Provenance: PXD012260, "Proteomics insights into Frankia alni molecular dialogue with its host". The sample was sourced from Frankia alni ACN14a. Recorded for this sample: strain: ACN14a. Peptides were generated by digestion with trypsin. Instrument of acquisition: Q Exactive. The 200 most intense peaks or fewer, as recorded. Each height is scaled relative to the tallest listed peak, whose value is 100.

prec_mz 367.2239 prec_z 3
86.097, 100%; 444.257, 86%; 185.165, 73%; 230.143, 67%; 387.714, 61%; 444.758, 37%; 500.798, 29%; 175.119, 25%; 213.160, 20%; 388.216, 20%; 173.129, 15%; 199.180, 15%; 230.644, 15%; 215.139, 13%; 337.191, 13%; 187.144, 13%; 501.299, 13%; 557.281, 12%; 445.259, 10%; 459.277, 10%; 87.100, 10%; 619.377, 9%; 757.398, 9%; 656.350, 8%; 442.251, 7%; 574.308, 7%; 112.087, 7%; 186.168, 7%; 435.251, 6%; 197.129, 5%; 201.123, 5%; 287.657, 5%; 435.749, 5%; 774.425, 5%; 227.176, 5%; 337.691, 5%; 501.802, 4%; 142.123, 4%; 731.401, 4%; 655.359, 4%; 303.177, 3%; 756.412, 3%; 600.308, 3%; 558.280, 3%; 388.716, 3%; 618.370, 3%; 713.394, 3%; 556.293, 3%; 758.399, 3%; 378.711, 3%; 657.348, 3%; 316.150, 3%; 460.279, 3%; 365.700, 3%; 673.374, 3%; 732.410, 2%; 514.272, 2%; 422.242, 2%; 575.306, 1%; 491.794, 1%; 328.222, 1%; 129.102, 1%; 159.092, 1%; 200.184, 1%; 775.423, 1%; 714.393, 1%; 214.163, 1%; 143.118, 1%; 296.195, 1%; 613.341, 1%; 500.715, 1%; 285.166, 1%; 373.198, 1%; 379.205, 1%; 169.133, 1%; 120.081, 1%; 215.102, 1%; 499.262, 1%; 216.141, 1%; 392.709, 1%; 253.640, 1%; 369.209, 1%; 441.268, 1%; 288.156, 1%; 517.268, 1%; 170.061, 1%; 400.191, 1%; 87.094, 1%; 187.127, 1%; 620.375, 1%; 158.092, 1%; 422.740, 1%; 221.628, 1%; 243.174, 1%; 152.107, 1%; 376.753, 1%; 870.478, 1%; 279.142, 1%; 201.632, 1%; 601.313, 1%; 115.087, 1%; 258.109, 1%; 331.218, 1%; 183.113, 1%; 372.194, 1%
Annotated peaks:
y1+ +R: 175.119
y2+ +R: 331.218
y3++ +A: 201.632
y4+ +G: 459.277
y4++: 230.143
y5+ +D: 574.308
y5++: 287.657
y6+ +V: 673.374
y6++: 337.191
y7+ +T: 774.425
y7++: 387.714
y8++ +I: 444.257
y9++ +L: 500.798
b2+ +VL: 213.160
y1-NH3+: 158.092
y4-H2O+: 441.268
y4-NH3+: 442.251
y4-NH3++: 221.628
y5-H2O+: 556.293
y5-NH3+: 557.281
y5-NH3++: 279.142
y6-H2O+: 655.359
y6-NH3+: 656.350
y7-H2O+: 756.412
y7-NH3+: 757.398
y7-H2O++: 378.711
y7-NH3++: 379.205
y8-NH3+: 870.478
y8-H2O++: 435.251
y9-H2O++: 491.794
a2+: 185.165
TV-CO internal: 173.129
TV-H2O internal: 183.113
IT-CO internal: 187.144
IT-H2O internal: 197.129
LI-CO internal: 199.180
TV internal: 201.123
VD internal: 215.102
IT internal: 215.139
LI internal: 227.176
GAR internal: 285.166
TVD internal: 316.150
LIT internal: 328.222
DGAR internal: 400.191
immonium L/I: 86.097
immonium R-NH3: 112.087
immonium L/I M+1: 87.100
a2+ M+1: 186.168
LI-CO internal M+1: 200.184
b2+ M+1: 214.163
IT internal M+1: 216.141
y4++ M+1: 230.644
y5++ M+1: 288.156
y6++ M+1: 337.691
y7++ M+1: 388.216
y7++ M+2: 388.716
y8-H2O++ M+1: 435.749
y8++ M+1: 444.758
y8++ M+2: 445.259
y4+ M+1: 460.279
y9++ M+1: 501.299
y9++ M+2: 501.802
y5-NH3+ M+1: 558.280
y5+ M+1: 575.306
y6-NH3+ M+1: 657.348
y7-NH3+ M+1: 758.399
y7+ M+1: 775.423
Top hit: VLITVDGARR
Estimated confidence: almost certain
Not ruled out: -
Molecular formula: C47H86N16O14 | Calculated monoisotopic mass: 1098.6509 Da | Precursor error: -1.0 ppm | Source protein: Acetate--CoA ligase (acs, Q0RDF8) | Neutral mass: 1098.650 Da | Residues the ladder does not order: none